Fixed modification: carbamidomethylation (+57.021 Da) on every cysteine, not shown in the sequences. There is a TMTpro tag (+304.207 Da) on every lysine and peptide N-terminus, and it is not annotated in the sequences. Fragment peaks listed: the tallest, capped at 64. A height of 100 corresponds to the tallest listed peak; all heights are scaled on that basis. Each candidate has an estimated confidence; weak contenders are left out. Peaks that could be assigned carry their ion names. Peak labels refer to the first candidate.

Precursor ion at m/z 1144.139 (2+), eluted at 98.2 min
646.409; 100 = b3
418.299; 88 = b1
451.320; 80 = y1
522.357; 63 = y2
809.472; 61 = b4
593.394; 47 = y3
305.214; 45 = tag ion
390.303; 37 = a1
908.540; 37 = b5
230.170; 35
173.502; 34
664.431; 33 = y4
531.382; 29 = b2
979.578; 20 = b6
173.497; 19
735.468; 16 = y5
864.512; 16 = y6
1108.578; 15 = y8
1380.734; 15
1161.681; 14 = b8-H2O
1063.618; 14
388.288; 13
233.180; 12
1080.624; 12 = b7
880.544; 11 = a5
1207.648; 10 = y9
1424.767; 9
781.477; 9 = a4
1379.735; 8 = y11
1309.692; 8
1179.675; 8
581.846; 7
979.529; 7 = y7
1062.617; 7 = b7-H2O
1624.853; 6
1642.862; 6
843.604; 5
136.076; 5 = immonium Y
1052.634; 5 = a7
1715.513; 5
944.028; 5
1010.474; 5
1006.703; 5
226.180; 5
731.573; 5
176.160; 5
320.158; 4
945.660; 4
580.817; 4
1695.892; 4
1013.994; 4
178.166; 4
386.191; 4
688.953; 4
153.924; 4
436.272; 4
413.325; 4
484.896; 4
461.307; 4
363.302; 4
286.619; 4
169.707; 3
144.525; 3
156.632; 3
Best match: LLDYVATVEDEAAAAK (very high, 99%)
Calculated mass: 2286.2604 Da
Cleavages seen: 15 of 15
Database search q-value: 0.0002
Protein match: Dual E2 ubiquitin-conjugating enzyme/E3 ubiquitin-protein ligase BIRC6 (Birc6, A0A0G2JZ53)
Species: Rattus norvegicus
Residues whose order the peaks leave open: none

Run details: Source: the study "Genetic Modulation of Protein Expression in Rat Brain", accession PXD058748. The sample derives from Rattus norvegicus. The proteins underwent trypsin digestion. Instrument and fragmentation method: Orbitrap Fusion, HCD.